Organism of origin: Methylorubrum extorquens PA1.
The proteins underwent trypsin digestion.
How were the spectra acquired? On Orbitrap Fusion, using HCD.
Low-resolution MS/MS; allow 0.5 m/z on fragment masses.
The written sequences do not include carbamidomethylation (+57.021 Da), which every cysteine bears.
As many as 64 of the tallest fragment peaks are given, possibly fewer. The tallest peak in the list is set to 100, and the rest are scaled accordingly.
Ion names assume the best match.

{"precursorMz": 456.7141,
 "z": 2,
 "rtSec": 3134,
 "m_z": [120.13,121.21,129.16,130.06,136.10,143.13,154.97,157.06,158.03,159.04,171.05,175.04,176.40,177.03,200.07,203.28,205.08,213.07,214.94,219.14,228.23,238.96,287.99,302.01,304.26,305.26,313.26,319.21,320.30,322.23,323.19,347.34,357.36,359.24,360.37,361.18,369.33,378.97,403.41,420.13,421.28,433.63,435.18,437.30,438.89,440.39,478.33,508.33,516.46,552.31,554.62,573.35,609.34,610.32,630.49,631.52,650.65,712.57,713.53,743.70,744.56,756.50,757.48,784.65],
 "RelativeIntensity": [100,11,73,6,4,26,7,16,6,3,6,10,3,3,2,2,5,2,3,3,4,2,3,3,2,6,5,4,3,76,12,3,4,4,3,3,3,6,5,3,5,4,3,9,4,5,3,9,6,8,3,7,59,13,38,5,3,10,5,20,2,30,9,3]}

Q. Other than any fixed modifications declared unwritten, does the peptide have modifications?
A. No.

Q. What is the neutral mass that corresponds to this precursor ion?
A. Neutral mass = 2 × (m/z − 1.00728) = 911.414 Da.

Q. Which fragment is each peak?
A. 120.13 imm F; 129.16 a2; 157.06 b2; 175.04 y1; 322.23 y2; 361.18 b4; 437.30 y3; 552.31 y4; 573.35 b6-H2O; 609.34 y5; 610.32 y5 isotope; 756.50 y6; 757.48 y6 isotope

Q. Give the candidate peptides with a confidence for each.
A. GVFGDDFR (confidence 99%)

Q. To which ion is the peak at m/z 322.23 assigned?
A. Peak m/z 322.23 -> y2: the last 2 residues (FR), charge 1+.